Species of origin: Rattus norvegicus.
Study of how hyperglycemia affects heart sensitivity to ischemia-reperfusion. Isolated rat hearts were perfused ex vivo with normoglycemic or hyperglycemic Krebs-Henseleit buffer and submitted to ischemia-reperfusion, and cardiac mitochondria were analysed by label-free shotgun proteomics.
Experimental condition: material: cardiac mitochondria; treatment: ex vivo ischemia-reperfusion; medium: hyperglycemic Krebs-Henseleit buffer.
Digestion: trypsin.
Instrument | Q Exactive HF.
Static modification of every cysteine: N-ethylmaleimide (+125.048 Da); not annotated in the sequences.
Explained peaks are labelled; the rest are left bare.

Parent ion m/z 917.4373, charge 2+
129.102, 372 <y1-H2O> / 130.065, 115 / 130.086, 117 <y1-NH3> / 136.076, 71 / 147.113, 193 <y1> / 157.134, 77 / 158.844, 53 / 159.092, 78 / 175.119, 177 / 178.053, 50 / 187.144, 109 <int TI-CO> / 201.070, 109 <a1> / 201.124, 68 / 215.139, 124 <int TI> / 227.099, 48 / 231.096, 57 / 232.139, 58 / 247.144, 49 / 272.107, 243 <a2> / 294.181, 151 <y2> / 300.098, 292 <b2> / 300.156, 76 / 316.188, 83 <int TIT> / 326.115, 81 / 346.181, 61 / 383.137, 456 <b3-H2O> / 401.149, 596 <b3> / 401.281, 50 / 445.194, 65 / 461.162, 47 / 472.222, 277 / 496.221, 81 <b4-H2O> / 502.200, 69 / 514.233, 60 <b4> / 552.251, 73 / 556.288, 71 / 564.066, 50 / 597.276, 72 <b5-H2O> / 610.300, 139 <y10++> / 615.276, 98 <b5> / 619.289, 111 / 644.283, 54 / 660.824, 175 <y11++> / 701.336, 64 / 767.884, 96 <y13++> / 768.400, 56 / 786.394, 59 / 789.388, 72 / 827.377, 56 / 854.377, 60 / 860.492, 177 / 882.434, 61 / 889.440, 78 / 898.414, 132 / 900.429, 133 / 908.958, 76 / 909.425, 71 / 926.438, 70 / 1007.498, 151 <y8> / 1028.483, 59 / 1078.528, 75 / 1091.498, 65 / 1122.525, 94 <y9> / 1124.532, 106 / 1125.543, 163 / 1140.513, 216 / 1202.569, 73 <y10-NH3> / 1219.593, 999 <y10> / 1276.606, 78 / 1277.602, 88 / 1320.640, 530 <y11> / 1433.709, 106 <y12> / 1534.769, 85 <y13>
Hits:
  CATITPDEARVEEFK - 0.99
Modifications: only the fixed ones
Molecular formula: C79H124N20O28S
Monoisotopic mass: 1832.8615 Da
Explained intensity: 58%
Cleavages seen: 8 of 14
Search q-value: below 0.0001
Organism: Rattus norvegicus
Neutral mass: 1832.860 Da